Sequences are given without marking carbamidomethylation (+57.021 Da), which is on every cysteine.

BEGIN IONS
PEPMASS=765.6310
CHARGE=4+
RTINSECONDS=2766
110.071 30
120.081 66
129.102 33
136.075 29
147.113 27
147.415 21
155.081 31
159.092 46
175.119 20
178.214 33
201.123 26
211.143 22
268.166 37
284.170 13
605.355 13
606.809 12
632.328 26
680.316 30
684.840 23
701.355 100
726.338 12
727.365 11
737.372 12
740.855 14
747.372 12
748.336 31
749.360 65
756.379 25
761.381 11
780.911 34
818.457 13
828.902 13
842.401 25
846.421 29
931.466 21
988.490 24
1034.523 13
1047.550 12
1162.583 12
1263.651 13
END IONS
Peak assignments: 147.11 = y1 +K, 284.17 = y2 +H, 605.36 = y5 +AHL, 818.46 = y7 +NV, 1047.55 = y9 +TQ, 1162.58 = y10 +D, 1263.65 = y11 +T, 632.33 = y11^2+, 846.42 = y14^2+ +EWI, 931.47 = y23^3+, 155.08 = b2 +PG, 268.17 = b3 +L, 684.84 = b12^2+, 749.36 = b13^2+ +E, 842.40 = b14^2+ +W, 129.10 = y1-18, 740.86 = b13-17^2+, 761.38 = p-17^4+, 110.07 = imm(H), 120.08 = imm(F), 159.09 = imm(W)
Candidates, best first:
#1 PGLFEIHQGNFQEWITDTQNVAHLHK (probable)
Modified residues: none
Elemental formula: C139H203N39O40
Calculated monoisotopic mass: 3058.5050 Da
Error: -3.3 ppm
Intensity explained: 54%
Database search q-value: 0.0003
Peptide ends: one end was not made by the enzyme
Residues the ladder does not order: P1-G2, F4-Q12, T18-Q19, N20-V21, A22-L24

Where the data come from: Data were collected with HCD fragmentation on Orbitrap Fusion ETD. Source: synthetic peptides.